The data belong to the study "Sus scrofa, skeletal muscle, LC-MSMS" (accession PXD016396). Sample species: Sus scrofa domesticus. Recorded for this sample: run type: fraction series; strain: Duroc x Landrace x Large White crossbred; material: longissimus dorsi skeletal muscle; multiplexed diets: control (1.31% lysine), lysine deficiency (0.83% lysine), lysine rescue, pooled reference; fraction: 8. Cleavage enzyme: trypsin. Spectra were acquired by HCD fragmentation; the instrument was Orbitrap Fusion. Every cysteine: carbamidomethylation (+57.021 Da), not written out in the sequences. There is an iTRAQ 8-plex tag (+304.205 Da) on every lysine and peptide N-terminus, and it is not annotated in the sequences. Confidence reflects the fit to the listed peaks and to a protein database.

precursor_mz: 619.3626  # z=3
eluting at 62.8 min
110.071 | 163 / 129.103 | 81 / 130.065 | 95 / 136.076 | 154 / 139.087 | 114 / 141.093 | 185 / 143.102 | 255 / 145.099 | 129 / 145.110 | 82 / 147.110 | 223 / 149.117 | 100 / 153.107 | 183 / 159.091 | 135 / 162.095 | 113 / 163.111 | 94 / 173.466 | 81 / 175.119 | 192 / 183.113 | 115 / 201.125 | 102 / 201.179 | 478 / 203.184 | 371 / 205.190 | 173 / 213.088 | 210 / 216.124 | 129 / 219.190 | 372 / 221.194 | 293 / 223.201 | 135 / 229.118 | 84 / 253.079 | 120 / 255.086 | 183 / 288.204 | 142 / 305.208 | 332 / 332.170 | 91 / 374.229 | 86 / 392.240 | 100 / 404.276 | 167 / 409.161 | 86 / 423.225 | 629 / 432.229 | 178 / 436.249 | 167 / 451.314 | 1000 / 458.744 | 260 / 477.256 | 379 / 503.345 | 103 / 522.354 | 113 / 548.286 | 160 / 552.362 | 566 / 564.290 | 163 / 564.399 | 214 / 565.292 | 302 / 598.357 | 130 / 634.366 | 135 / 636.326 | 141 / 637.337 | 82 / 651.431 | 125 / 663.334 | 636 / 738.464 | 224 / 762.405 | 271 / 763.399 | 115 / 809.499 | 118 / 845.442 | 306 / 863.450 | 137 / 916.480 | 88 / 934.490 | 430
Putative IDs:
1. GDWVTALASVTK | 99%
Formula: C70[13C]14H138N20[15N]2O24; Theoretical neutral mass: 1855.0665 Da; Precursor error: -0.3 ppm; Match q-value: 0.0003; Precursor neutral mass: 1855.066 Da; Residues whose order the peaks leave open: G1-D2
Identified fragments:
immonium W	159.091
y1	451.314
b2	477.256
y2	552.362
y3	651.431
b3	663.334
y4	738.464
b4	762.405
y5	809.499
b5-H2O	845.442
b5	863.450
b6-H2O	916.480
b6	934.490